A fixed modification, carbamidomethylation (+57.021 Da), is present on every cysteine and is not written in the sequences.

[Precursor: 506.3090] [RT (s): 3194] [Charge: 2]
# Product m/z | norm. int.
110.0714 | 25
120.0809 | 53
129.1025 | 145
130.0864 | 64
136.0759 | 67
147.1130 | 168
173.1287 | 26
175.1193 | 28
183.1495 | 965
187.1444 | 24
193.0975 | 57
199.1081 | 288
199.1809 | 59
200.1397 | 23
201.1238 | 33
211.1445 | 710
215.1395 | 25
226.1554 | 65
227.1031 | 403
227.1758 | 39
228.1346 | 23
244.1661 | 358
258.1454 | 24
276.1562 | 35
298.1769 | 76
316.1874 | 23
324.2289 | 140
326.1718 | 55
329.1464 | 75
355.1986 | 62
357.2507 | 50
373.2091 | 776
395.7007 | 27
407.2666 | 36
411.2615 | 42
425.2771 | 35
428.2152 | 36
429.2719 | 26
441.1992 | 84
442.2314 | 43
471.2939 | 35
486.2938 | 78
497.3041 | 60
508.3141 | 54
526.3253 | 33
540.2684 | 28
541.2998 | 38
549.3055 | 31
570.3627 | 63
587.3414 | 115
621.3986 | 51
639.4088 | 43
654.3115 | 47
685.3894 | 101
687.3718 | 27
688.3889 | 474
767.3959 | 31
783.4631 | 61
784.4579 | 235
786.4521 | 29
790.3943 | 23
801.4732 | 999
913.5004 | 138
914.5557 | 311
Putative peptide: PLLTTLPEK [almost certain, 99%]
Mods: none; Molecular formula: C47H82N10O14; Bond coverage: 8 of 8; Observed mass: 1010.603 Da; Peptide ends: one end was not made by the enzyme
Annotated peaks: y7 at 801.4732, a2 at 183.1495, y3 at 373.2091, b2 at 211.1445, y6 at 688.3889, internal-PE at 227.1031, y8 at 914.5557, internal-PE-CO at 199.1081, y1 at 147.1130, y1-H2O at 129.1025, b3 at 324.2289, y5 at 587.3414, y4 at 486.2938, internal-LTT-H2O at 298.1769, y1-NH3 at 130.0864, y3-H2O at 355.1986, y7-H2O at 783.4631, p-H2O++ at 497.3041, internal-LL-CO at 199.1809, b5-H2O at 508.3141, b6-H2O at 621.3986, b6 at 639.4088, internal-LL at 227.1758, b4-H2O at 407.2666, y2 at 276.1562, b4 at 425.2771, b5 at 526.3253, internal-LLTT at 429.2719, internal-LT at 215.1395, y2-H2O at 258.1454, internal-LT-CO at 187.1444, internal-LTT at 316.1874

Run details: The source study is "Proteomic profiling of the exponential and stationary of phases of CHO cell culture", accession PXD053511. The biological source of the sample is Cricetulus griseus. Sample conditions: strain: CHO-K1GS (non-antibody producing); material: cell pellet; medium: CD FortiCHO with 4 mM L-glutamine; treatment: cycloheximide before harvest; dose: 100 µg/ml for 5 min; time: 96 h (exponential phase). Enzyme used for proteolysis: trypsin. Instrument = Orbitrap Eclipse; fragmentation = HCD.